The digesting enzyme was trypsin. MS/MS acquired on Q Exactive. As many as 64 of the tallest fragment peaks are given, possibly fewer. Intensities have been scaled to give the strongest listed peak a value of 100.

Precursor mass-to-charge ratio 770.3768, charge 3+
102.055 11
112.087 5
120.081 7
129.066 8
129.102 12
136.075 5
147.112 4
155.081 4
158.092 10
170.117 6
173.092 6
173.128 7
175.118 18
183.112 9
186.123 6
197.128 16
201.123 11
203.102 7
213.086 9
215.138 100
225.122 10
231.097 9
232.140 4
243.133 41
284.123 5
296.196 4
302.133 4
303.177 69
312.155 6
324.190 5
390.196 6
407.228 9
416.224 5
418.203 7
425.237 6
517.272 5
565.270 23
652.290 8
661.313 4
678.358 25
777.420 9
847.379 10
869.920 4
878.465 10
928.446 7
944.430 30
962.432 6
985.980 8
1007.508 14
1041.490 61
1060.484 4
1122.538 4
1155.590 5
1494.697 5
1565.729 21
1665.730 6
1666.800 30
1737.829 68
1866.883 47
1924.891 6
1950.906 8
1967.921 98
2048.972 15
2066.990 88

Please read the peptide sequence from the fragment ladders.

In neutral form, the 3+ precursor at m/z 770.3768 has a mass of 2308.109 Da.

Start at 19.018 (water plus a proton) and follow the y series from the C-terminus:
y1 175.118: +156.100 = R
y2 232.140: +57.022 = G
y3 303.177: +71.037 = A
y4 418.203: +115.026 = D
y5 565.270: +147.067 = F
y6 678.358: +113.088 = L/I
y7 777.420: +99.062 = V
y8 878.465: +101.045 = T
y9 1007.508: +129.043 = E
y10 1122.538: +115.030 = D
y(n) 1494.697: +372.159 = tentatively W + W
y(n) 1666.800: +172.103 = possibly A + T (order not shown)
y(n) 1737.829: +71.029 = A
y(n) 1866.883: +129.054 = E
y(n) 1967.921: +101.038 = T
y(n) 2066.990: +99.069 = V
What is left from the last y ion to MH+: 242.13 = possibly E + L/I, or K + N (order not shown)

What the steps support is <242.13>VTEA<172.103><372.159>DETVLFDAGR; they leave the rest open. L = Leu or Ile.

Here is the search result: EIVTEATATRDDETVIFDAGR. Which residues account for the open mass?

The gap of 242.13 is EI, calculated 242.127.
The gap of 172.103 is TA, calculated 172.085.
The gap of 372.159 is TRD, calculated 372.176.
Its calculated mass is 2308.118 Da, and the precursor gives 2308.109.

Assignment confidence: near certain, 99%
Annotation:
a2	215.138
y18	1967.921
y19	2066.990
y3	303.177
y16	1737.829
y17	1866.883
b2	243.133
y15	1666.800
y6	678.358
y5	565.270
y1	175.118
y19-H2O	2048.972
y9	1007.508
a1	102.055
int. VT	201.123
y8	878.465
y1-NH3	158.092
b2-H2O	225.122
y7	777.420
int. VT-H2O	183.112
int. TE	231.097
int. TE-H2O	213.086
int. AG	129.066
y18-NH3	1950.906
int. VT-CO	173.128
imm(F)	120.081
int. TE-CO	203.102
y4	418.203
int. AT	173.092
b4-H2O	425.237
b3-H2O	324.190
imm(R-NH3)	112.087
y13	1494.697
int. TEA-H2O	284.123
y2	232.140
int. TEA	302.133
int. AT-H2O	155.081
y10	1122.538